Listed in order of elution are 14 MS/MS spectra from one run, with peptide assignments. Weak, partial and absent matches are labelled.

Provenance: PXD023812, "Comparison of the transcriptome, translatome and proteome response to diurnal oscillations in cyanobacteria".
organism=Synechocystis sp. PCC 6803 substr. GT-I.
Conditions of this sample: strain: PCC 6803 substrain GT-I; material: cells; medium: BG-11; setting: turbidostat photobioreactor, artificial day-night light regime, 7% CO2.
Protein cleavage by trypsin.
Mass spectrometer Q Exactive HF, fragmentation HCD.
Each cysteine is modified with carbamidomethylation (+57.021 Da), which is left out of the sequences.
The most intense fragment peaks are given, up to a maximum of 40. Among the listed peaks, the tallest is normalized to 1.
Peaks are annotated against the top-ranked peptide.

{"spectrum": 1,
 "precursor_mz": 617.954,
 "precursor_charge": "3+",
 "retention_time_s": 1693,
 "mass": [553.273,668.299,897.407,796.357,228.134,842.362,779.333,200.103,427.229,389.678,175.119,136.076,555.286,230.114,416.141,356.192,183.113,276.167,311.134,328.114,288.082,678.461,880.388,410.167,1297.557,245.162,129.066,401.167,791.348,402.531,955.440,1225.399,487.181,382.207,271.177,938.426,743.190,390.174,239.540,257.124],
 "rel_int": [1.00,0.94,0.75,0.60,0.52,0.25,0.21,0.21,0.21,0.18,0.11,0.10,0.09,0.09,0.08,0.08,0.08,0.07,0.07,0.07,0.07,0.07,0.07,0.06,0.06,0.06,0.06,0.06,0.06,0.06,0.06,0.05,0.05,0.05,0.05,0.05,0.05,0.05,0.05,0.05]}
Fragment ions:
y1+: 175.119
y2+: 276.167
y5+: 553.273
y6+: 668.299
y7+: 796.357
y8+: 897.407
y12+: 1297.557
b2+: 129.066
b3+: 228.134
b4+: 356.192
b5+: 427.229
b6+: 555.286
b9+: 842.362
b10+: 955.440
y7-NH3+: 779.333
y7-H2O++: 389.678
b10-NH3+: 938.426
int. QA: 200.103
int. TQ: 230.114
int. AQG: 257.124
int. GDD: 288.082
int. GDDI: 401.167
int. QGDD: 416.141
Imm-Y: 136.076
Peptide matches: {"GAVQAQGDDITQN(+0.98)GGYTR": "confident"}
Mods: deamidation on N13
Bonds covered: 12 of 17
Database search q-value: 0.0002
Protein match: Slr1032 protein (slr1032, P73142)
Organism: Synechocystis sp.
Stretches of unproven order: G1-A2, G7-D9, G14-Y16

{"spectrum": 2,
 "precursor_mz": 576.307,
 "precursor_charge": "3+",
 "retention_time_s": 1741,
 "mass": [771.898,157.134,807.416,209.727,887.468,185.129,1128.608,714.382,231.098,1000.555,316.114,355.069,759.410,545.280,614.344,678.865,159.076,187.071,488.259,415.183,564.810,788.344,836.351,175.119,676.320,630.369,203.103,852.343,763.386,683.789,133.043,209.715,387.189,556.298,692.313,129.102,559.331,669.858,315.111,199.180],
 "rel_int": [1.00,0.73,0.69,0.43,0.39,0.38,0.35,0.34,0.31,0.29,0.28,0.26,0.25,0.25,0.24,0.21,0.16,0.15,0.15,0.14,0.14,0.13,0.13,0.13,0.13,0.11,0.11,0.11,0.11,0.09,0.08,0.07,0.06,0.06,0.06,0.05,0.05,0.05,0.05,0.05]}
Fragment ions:
y4+: 559.331
y5+: 630.369
y6+: 759.410
y7+: 887.468
y8+: 1000.555
y9+: 1128.608
y9++: 564.810
y10++: 614.344
y11++: 678.865
y12++: 714.382
y13++: 771.898
y14++: 807.416
b2+: 185.129
y1-H2O+: 129.102
y9-NH3++: 556.298
y11-H2O++: 669.858
y13-NH3++: 763.386
a2+: 157.134
int. AN(+0.98)-CO: 159.076
int. AN(+0.98): 187.071
int. N(+0.98)AE: 316.114
int. N(+0.98)AEV: 415.183
Peptide matches: {"LAN(+0.98)AEVQLQEAQQRK": "probable"}
Mods: deamidation on N3
Bonds covered: 11 of 14
Protein match: Slr1276 protein (slr1276, P74188)
Organism: Synechocystis sp.
Stretches of unproven order: Q12-K15

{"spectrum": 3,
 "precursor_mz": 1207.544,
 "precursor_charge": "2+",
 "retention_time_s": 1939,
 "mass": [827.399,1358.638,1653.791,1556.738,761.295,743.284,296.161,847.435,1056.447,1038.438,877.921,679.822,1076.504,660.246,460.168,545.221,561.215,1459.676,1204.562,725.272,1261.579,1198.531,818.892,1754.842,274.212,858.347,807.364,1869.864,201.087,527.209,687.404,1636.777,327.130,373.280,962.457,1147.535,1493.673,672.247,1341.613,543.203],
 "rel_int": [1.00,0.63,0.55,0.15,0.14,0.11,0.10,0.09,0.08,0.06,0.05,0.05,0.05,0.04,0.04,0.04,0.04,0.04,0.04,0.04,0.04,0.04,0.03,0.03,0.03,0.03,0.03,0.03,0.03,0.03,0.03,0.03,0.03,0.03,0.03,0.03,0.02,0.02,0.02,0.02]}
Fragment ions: -
Peptide matches: unknown

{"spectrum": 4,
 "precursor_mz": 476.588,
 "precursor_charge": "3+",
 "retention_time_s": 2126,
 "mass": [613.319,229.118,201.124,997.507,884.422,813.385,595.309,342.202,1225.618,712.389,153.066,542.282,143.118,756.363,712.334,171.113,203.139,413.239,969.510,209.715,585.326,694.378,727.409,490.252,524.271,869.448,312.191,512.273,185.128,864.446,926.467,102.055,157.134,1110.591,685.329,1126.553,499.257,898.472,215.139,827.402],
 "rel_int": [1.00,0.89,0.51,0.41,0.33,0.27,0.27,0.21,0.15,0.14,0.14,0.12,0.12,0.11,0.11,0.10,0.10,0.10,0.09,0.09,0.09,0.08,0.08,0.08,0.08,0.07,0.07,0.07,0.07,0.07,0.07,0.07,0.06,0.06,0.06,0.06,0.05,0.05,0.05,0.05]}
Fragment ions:
y2+: 203.139
b2+: 229.118
b3+: 342.202
b4+: 413.239
b7+: 727.409
b13+: 1225.618
y2-H2O+: 185.128
y11-H2O+: 997.507
y11-H2O++: 499.257
a2+: 201.124
int. GL-CO: 143.118
int. GL: 171.113
Imm-E: 102.055
Peptide matches: {"VELATGRPGTN(+0.98)AGLA": "likely"}

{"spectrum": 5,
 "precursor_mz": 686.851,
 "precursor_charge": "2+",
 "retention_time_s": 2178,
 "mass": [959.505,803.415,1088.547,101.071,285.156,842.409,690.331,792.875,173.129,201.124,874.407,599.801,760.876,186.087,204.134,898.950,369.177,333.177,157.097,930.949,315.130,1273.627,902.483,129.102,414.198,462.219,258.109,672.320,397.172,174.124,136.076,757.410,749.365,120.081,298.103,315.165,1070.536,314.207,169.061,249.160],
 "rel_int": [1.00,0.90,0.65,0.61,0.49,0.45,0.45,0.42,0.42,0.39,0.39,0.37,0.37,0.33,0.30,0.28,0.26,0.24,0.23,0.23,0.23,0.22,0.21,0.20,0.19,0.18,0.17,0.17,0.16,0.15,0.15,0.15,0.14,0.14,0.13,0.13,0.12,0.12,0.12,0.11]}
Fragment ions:
y2+: 204.134
y3+: 333.177
y4+: 462.219
y6+: 690.331
y7+: 803.415
y8+: 902.483
y9+: 959.505
y10+: 1088.547
y12+: 1273.627
b2+: 157.097
b3+: 285.156
b4+: 414.198
y3-H2O+: 315.165
y6-H2O+: 672.320
y10-H2O+: 1070.536
y11-H2O++: 599.801
b4-NH3+: 397.172
a2+: 129.102
int. GQ: 186.087
int. QE: 258.109
int. GQE: 315.130
Imm-Q: 101.071
Peptide matches: {"VGQEGVIS(+27.99)LEEGK": "probable"}
Mods: formylation on S8
Bonds covered: 10 of 12
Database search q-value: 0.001
Protein match: Chaperonin GroEL 1 (groEL1, Q05972)
Organism: Synechocystis sp.
Stretches of unproven order: S8-L9, G12-K13

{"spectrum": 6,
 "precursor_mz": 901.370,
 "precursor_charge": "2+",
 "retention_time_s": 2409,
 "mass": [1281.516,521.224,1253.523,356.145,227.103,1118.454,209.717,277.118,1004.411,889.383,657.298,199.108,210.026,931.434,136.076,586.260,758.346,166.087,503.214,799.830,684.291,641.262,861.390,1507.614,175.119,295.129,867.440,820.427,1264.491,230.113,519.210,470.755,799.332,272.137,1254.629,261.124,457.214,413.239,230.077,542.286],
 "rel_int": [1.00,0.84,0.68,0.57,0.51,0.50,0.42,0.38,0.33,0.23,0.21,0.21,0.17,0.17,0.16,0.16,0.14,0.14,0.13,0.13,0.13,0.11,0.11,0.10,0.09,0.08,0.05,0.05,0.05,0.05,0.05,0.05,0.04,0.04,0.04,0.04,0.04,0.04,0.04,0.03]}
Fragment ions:
y1+: 166.087
y2+: 295.129
y4+: 521.224
y5+: 684.291
b2+: 272.137
b4+: 457.214
b5+: 586.260
b6+: 657.298
b7+: 758.346
b8+: 889.383
b9+: 1004.411
b10+: 1118.454
b11+: 1281.516
b11++: 641.262
b13+: 1507.614
y2-H2O+: 277.118
y4-H2O+: 503.214
b11-NH3+: 1264.491
a8+: 861.390
a11+: 1253.523
int. PE-CO: 199.108
int. PE: 227.103
int. DN: 230.077
int. YP: 261.124
int. PEE: 356.145
int. YPEE: 519.210
Imm-Y: 136.076
Peptide matches: {"RDNAEATMN(+0.98)NYPEEF": "confident"}
Mods: deamidation on N9
Bonds covered: 11 of 14
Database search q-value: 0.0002
Protein match: Single-stranded DNA-binding protein 1 (ssb, Q55499)
Organism: Synechocystis sp.
Stretches of unproven order: R1-D2, N3-A4, P12-E13

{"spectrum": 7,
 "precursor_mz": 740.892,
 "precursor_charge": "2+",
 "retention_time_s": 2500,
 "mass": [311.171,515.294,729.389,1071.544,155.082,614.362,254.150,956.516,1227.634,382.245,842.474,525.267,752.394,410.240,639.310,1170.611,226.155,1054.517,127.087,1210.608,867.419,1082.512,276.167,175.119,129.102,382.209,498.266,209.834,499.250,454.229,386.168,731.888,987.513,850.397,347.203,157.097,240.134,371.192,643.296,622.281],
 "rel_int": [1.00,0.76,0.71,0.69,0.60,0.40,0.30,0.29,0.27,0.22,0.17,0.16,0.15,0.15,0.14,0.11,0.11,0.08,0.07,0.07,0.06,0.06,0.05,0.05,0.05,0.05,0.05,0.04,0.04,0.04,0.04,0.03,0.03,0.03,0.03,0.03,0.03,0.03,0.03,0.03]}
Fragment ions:
y1+: 175.119
y2+: 276.167
y3+: 347.203
y5+: 515.294
y6+: 614.362
y7+: 729.389
y8+: 842.474
y9+: 956.516
y10+: 1071.544
y11+: 1170.611
y12+: 1227.634
b2+: 155.082
b3+: 254.150
b4+: 311.171
b5+: 410.240
b6+: 525.267
b7+: 639.310
b8+: 752.394
b9+: 867.419
y5-NH3+: 498.266
y10-NH3+: 1054.517
y12-NH3+: 1210.608
b7-NH3+: 622.281
b9-NH3+: 850.397
a2+: 127.087
a3+: 226.155
a5+: 382.245
p-H2O++: 731.888
int. GV-CO: 129.102
int. GV: 157.097
int. PAA: 240.134
int. VGVD: 371.192
int. GVDN: 386.168
Peptide matches: {"(+26.02)-AGVGVDNIDVPAATR": "probable"}
Mods: an acetaldehyde adduct on the N-terminus
Bonds covered: 12 of 14
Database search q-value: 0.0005
Protein match: D-3-phosphoglycerate dehydrogenase (serA, P73821)
Organism: Synechocystis sp.
Stretches of unproven order: A1-G2, P11-A12

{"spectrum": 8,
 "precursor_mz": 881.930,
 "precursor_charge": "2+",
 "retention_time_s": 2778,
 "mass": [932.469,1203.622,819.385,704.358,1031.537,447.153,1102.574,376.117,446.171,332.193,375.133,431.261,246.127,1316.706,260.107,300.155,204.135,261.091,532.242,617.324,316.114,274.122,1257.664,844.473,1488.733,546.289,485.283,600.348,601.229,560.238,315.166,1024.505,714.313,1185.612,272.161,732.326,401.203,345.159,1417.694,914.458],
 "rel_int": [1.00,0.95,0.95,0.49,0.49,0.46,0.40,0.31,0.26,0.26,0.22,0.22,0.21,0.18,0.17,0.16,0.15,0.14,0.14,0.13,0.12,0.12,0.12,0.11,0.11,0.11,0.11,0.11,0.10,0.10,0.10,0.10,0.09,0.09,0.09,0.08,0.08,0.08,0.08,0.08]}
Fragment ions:
y2+: 204.135
y3+: 332.193
y4+: 431.261
y5+: 546.289
y6+: 617.324
y7+: 704.358
y8+: 819.385
y9+: 932.469
y10+: 1031.537
y11+: 1102.574
y12+: 1203.622
y13+: 1316.706
b2+: 261.091
b3+: 376.117
b4+: 447.153
b5+: 560.238
b7+: 732.326
y3-NH3+: 315.166
y9-H2O+: 914.458
y12-H2O+: 1185.612
b7-H2O+: 714.313
a5+: 532.242
int. TAV: 272.161
int. DAI: 300.155
int. Q(+0.98)DA: 316.114
int. DAIT: 401.203
Peptide matches: {"MQ(+0.98)DAITAVIN(+0.98)SADVQGK": "probable"}
Mods: deamidation on Q2 and deamidation on N10
Bonds covered: 14 of 16
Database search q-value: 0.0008
Protein match: Allophycocyanin beta chain (apcB, Q01952)
Organism: Synechocystis sp.
Stretches of unproven order: M1-Q2, G16-K17

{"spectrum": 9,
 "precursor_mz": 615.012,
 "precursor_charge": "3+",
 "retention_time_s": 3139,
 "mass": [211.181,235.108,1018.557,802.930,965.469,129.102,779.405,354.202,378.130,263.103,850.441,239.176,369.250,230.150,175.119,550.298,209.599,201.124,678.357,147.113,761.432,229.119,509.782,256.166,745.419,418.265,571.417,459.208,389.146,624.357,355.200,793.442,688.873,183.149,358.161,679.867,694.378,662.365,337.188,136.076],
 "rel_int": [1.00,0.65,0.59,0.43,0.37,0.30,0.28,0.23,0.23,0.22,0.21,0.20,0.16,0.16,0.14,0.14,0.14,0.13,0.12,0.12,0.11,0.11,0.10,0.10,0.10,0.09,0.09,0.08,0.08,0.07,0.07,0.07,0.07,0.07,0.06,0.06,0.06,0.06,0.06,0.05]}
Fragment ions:
y1+: 147.113
y4+: 418.265
y6+: 694.378
y7+: 793.442
y9+: 1018.557
y9++: 509.782
y11++: 624.357
y12++: 688.873
y13++: 745.419
y14++: 802.930
b2+: 239.176
b3+: 354.202
y1-H2O+: 129.102
y4-NH3++: 201.124
y12-H2O++: 679.867
a2+: 211.181
int. DL: 229.119
int. TK: 230.150
int. DLE: 358.161
int. DLET: 459.208
Peptide matches: {"(+26.02)-LVDLETKPQVFETGIK": "likely"}

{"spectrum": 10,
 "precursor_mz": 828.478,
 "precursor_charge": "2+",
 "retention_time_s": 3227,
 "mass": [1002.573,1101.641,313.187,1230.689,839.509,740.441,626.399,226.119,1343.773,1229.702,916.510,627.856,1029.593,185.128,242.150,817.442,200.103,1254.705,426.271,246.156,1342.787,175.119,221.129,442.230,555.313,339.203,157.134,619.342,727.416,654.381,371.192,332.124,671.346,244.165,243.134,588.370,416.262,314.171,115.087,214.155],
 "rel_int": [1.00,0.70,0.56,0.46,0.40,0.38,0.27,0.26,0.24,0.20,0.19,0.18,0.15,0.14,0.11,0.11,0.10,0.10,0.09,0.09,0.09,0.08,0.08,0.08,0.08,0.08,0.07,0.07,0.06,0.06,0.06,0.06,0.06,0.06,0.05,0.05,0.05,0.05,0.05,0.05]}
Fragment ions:
y1+: 175.119
y2+: 246.156
y4+: 416.262
y6+: 626.399
y7+: 740.441
y8+: 839.509
y9+: 1002.573
y10+: 1101.641
y11+: 1230.689
y12+: 1343.773
b2+: 185.128
b3+: 313.187
b4+: 426.271
b5+: 555.313
b6+: 654.381
b7+: 817.442
b8+: 916.510
a2+: 157.134
int. AQ: 200.103
int. QL-CO: 214.155
int. QL: 242.150
int. LQ(+0.98): 243.134
int. QLQ(+0.98): 371.192
int. AQLQ(+0.98): 442.230
Peptide matches: {"IAQLQ(+0.98)VYVNPIAVAR": "confident"}
Mods: deamidation on Q5
Bonds covered: 11 of 14
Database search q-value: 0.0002
Protein match: CyanoQ (psbQ, P73048)
Organism: Synechocystis sp.
Stretches of unproven order: I1-A2, P10-I11, A12-V13

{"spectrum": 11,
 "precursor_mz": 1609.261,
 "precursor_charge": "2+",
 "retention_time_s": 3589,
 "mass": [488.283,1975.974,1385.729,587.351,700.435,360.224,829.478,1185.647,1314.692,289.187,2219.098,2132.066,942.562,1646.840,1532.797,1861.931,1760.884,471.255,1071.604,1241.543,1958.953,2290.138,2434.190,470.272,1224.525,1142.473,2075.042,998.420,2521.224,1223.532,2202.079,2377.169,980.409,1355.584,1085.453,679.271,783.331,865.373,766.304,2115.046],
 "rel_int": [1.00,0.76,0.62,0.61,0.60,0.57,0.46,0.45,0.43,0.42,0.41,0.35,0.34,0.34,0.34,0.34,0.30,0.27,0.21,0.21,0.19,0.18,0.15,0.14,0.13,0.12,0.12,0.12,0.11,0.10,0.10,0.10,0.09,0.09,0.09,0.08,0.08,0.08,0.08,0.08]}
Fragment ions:
y3+: 289.187
y4+: 360.224
y5+: 488.283
y6+: 587.351
y7+: 700.435
y8+: 829.478
y9+: 942.562
y10+: 1071.604
y11+: 1185.647
y12+: 1314.692
y13+: 1385.729
y14+: 1532.797
y15+: 1646.840
y16+: 1760.884
y17+: 1861.931
y18+: 1975.974
y19+: 2075.042
y20+: 2132.066
y21+: 2219.098
y22+: 2290.138
y23+: 2377.169
y24+: 2434.190
y25+: 2521.224
b7+: 783.331
b10+: 998.420
b11+: 1085.453
b12+: 1142.473
b13+: 1241.543
b14+: 1355.584
y5-NH3+: 471.255
y18-NH3+: 1958.953
y20-NH3+: 2115.046
y21-NH3+: 2202.079
b6-NH3+: 679.271
b7-NH3+: 766.304
b10-H2O+: 980.409
b13-H2O+: 1223.532
b13-NH3+: 1224.525
Peptide matches: {"VNYN(+0.98)GFSGSASGVNTNNFAENELELVQAAAK as its M+1 isotope": "likely", "VN(+0.98)YNGFSGSASGVNTNNFAENELELVQAAAK as its M+1 isotope": "unlikely"}
Protein match: Photosystem I reaction center subunit IV (psaE, P12975)
Organism: Synechocystis sp.

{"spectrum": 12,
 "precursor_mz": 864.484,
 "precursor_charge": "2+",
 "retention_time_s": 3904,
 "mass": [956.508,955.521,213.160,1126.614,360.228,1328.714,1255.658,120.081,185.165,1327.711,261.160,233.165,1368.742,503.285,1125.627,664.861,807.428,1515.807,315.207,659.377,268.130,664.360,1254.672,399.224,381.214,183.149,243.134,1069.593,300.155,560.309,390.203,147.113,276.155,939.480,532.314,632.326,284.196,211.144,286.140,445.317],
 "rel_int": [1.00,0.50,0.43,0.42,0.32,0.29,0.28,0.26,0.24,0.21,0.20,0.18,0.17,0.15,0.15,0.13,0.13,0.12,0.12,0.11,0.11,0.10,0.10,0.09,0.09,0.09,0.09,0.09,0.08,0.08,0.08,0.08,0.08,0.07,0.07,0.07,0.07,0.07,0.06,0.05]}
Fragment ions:
y1+: 147.113
y2+: 276.155
y4+: 503.285
y5+: 632.326
y8+: 956.508
y9+: 1069.593
y10+: 1126.614
y11+: 1255.658
y12+: 1368.742
y13+: 1515.807
b2+: 213.160
b3+: 360.228
b6+: 659.377
y8-NH3+: 939.480
a2+: 185.165
int. LP-CO: 183.149
int. LP: 211.144
int. LF-CO: 233.165
int. LE: 243.134
int. LF: 261.160
int. LEG: 300.155
int. FLE: 390.203
Imm-F: 120.081
Peptide matches: {"VLFLEGLPNLQ(+0.98)NLEK": "probable", "VLFLEGLPNLQN(+0.98)LEK": "unlikely"}
Localization is not certain.
Mods: deamidation on Q11
Bonds covered: 10 of 14
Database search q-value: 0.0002
Protein match: Bacterioferritin BfrB (bfrB, P73287)
Organism: Synechocystis sp.
Stretches of unproven order: V1-L2, P8-L10, N12-L13

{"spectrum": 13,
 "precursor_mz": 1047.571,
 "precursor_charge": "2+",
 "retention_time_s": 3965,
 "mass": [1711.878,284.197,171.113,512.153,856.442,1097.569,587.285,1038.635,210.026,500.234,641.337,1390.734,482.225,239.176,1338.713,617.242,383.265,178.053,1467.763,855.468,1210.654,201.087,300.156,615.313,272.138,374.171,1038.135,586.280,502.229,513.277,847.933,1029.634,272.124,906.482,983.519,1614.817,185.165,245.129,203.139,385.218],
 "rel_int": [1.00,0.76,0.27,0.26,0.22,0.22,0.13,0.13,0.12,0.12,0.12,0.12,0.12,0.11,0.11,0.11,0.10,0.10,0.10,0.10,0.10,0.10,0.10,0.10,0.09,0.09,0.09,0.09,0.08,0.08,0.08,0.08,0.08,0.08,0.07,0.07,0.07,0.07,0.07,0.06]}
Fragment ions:
y2+: 272.138
y3+: 385.218
y4+: 513.277
y5+: 641.337
y7+: 855.468
y8+: 983.519
y9+: 1097.569
y10+: 1210.654
y11+: 1338.713
y12+: 1467.763
y13+: 1614.817
y14+: 1711.878
y14++: 856.442
b2+: 171.113
b3+: 284.197
b4+: 383.265
y14-NH3++: 847.933
int. PF: 245.129
int. PFE: 374.171
int. PFEQ: 502.229
int. PFEQL: 615.313
Peptide matches: {"AVIVPFEQLNQTLQQIN(-17.03)R": "likely"}

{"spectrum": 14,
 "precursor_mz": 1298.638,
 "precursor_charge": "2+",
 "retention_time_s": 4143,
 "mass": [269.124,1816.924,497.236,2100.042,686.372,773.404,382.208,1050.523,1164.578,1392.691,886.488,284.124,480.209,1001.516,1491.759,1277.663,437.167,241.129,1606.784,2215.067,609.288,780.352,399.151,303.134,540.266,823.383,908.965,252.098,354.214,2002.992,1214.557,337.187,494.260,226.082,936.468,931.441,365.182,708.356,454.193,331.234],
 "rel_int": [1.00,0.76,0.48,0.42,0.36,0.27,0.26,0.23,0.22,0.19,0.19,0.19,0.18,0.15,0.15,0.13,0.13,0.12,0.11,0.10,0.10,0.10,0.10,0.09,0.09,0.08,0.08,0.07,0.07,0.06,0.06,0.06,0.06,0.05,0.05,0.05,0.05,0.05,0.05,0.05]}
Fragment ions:
y3+: 331.234
y6+: 686.372
y7+: 773.404
y8+: 886.488
y9+: 1001.516
y10+: 1164.578
y11+: 1277.663
y12+: 1392.691
y13+: 1491.759
y14+: 1606.784
y16+: 1816.924
y16++: 908.965
y18+: 2002.992
y19+: 2100.042
y19++: 1050.523
y20+: 2215.067
b2+: 269.124
b3+: 382.208
b4+: 497.236
b7+: 780.352
b2-NH3+: 252.098
b3-NH3+: 365.182
b4-NH3+: 480.209
a2+: 241.129
a3+: 354.214
int. PGE: 284.124
int. DPGE: 399.151
int. PGEPL: 494.260
int. PLDVD: 540.266
int. PGEPLD: 609.288
Peptide matches: {"(+26.02)-NQIDPGEPLDVDIYDLSPEELAK": "likely"}